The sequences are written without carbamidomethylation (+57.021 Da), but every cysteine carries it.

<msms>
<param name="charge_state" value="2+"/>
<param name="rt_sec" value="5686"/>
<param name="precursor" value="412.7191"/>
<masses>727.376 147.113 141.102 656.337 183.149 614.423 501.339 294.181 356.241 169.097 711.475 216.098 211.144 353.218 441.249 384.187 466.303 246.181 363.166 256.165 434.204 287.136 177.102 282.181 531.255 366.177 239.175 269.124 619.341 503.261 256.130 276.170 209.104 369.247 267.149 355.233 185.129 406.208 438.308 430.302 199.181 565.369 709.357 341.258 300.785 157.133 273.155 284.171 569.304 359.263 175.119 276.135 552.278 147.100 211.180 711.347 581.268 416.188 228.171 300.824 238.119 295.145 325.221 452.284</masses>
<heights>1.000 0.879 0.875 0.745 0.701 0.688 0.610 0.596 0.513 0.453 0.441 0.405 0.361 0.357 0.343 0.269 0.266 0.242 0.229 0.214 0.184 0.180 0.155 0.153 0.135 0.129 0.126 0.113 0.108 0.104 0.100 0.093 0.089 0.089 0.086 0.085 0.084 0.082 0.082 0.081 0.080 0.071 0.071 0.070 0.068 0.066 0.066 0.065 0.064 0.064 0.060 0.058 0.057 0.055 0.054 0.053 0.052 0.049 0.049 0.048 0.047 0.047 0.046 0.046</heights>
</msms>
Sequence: PASQFFK - confident, 99%
Molecular formula: C40H57N9O10
Calculated monoisotopic mass: 823.4228 Da
Precursor error: +1.0 ppm
Explained intensity: 52%
Bond coverage: 6 of 6
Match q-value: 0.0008
Observed mass: 823.424 Da
Termini: one end was not made by the enzyme
Residues whose order the peaks leave open: none
Marked peaks:
141.102 a2+
147.113 y1+
169.097 b2+
216.098 SQ internal
238.119 b3-H2O+
256.130 b3+
267.149 FF-CO internal
269.124 ASQ-H2O internal
276.135 QF internal
276.170 y2-H2O+
287.136 ASQ internal
294.181 y2+
295.145 FF internal
363.166 SQF internal
366.177 b4-H2O+
384.187 b4+
434.204 ASQF internal
441.249 y3+
503.261 a5+
531.255 b5+
552.278 y4-NH3+
569.304 y4+
656.337 y5+
727.376 y6+

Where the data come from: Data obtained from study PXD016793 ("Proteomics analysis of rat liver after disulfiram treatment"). Taxonomy: Rattus norvegicus. Sample details: strain: Sprague-Dawley; material: liver; treatment: disulfiram; dose: 100 mg/kg body weight; medium: standard diet; time: 12 weeks. Proteins were subjected to digestion with trypsin. Fragment spectra were generated by HCD and measured on Q Exactive.